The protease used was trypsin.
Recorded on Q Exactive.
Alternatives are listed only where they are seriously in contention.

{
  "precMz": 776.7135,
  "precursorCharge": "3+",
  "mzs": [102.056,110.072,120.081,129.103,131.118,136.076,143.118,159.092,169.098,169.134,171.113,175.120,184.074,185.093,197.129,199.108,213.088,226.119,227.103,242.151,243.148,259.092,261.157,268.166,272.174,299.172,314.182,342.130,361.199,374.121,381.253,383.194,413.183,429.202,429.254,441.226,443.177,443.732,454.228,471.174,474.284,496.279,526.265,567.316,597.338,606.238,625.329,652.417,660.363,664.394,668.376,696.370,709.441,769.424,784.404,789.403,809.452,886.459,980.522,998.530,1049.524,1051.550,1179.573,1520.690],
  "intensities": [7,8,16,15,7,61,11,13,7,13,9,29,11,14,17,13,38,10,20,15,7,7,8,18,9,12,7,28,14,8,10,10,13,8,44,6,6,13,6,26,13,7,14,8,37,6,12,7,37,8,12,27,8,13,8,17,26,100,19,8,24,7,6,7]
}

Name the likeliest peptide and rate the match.
NKADPVALPDEEYPEWLWR
Est. probability: 0.99
Competing matches: none close

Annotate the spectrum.
102.056 imm E; 136.076 imm Y; 143.118 VA-CO internal; 159.092 imm W; 169.134 PV-CO internal; 171.113 VA internal; 175.120 y1; 185.093 DP-CO internal; 197.129 PV internal; 199.108 PE-CO internal; 213.088 DP internal; 226.119 b2-NH3; 227.103 PE internal; 243.148 b2; 259.092 EE internal; 268.166 PVA internal; 314.182 b3; 342.130 PDE internal; 361.199 y2; 374.121 DEE internal; 381.253 PVAL internal; 383.194 ADPV internal; 413.183 PEW internal; 443.732 y6²⁺; 471.174 PDEE internal; 474.284 y3; 526.265 b5; 597.338 a6; 625.329 b6; 660.363 y4; 668.376 a7; 696.370 b7; 789.403 y5; 809.452 b8; 886.459 y6; 1049.524 y7

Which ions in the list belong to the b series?
b2, b3, b5, b6, b7 and b8.

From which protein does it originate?
Large ribosomal subunit protein mL54 (mrpl37, Q7SCZ3), residues 95 to 113.

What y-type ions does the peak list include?
y1, y2, y3, y4, y5, y6 and y7.

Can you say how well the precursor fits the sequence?
A theoretical m/z of 776.7147 puts the error at -1.5 ppm.